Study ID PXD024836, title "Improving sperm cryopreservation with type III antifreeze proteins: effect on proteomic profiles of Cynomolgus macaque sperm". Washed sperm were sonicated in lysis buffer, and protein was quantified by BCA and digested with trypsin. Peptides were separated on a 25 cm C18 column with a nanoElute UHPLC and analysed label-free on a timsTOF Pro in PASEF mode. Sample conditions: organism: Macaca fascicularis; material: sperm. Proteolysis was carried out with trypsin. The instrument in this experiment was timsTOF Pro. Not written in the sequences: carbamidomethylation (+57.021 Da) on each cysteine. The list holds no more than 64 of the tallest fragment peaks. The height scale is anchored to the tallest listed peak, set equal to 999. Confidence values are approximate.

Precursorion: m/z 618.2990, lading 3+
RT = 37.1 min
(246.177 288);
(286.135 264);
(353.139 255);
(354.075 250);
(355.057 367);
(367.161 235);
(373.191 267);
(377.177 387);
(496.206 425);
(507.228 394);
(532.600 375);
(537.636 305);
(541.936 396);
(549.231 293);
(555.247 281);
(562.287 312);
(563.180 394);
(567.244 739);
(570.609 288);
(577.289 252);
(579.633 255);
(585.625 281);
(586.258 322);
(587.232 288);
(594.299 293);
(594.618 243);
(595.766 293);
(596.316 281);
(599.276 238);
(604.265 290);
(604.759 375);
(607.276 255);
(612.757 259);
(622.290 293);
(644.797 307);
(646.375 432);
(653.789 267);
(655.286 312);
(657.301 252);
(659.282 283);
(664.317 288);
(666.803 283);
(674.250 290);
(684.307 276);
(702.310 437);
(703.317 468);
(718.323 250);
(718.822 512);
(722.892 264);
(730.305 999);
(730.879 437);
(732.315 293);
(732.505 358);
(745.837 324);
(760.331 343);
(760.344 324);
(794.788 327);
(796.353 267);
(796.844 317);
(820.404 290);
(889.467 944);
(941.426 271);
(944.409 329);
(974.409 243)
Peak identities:
| m/z | ion |
|---|---|
| 246.177 | y2 |
| 646.375 | y6 |
| 889.467 | y8 |
| 562.287 | y10²⁺ |
| 532.600 | y14³⁺ |
| 594.618 | y16³⁺ |
| 496.206 | b5 |
| 567.244 | b6 |
| 730.305 | b7 |
| 604.265 | b11²⁺ |
| 653.789 | b12²⁺ |
| 718.323 | b13²⁺ |
| 549.231 | b6-H2O |
| 644.797 | b12-H2O²⁺ |
| 702.310 | a7 |
Call: AGEHTAYPHGWVETAVK
Estimated confidence: strong
Molecular formula: C84H121N23O25; Mass error: -8.2 ppm; Backbone bonds with an ion: 10 of 16; Measured neutral mass: 1851.875 Da